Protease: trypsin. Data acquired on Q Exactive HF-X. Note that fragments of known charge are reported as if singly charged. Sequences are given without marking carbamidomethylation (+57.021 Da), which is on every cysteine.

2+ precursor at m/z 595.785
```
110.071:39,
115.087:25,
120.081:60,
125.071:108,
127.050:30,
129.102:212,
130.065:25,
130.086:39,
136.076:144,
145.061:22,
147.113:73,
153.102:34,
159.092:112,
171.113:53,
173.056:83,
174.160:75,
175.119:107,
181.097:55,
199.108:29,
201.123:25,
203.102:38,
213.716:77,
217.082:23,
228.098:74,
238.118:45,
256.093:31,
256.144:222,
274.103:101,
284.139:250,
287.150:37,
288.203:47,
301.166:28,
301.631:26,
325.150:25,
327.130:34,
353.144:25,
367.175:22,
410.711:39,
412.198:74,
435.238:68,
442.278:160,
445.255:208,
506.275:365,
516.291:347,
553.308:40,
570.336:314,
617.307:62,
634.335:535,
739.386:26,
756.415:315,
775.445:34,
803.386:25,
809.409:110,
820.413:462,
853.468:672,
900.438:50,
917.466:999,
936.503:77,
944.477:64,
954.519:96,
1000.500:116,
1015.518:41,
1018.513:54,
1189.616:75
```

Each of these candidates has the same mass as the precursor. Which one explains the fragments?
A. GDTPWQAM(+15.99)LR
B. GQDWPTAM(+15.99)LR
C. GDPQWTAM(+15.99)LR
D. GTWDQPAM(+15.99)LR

Choose A, GDTPWQAM(+15.99)LR.

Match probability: 0.99
Assignments:
917.466  y7
853.468  y7-CH4SO
634.335  y5
820.413  y6
506.275  y4
756.415  y6-CH4SO
570.336  y5-CH4SO
284.139  PW internal
256.144  PW-CO internal
442.278  y4-CH4SO
1000.500  y8-H2O
159.092  imm(W)
175.119  y1
274.103  b3
954.519  y8-CH4SO
173.056  b2
412.198  PWQ internal
435.238  y3
617.307  y5-NH3
181.097  TP-H2O internal
1018.513  y8
171.113  TP-CO internal
900.438  y7-NH3
288.203  y2
410.711  y6 2+
256.093  b3-H2O
199.108  TP internal
353.144  b4-H2O
803.386  y6-NH3
217.082  DT internal
145.061  a2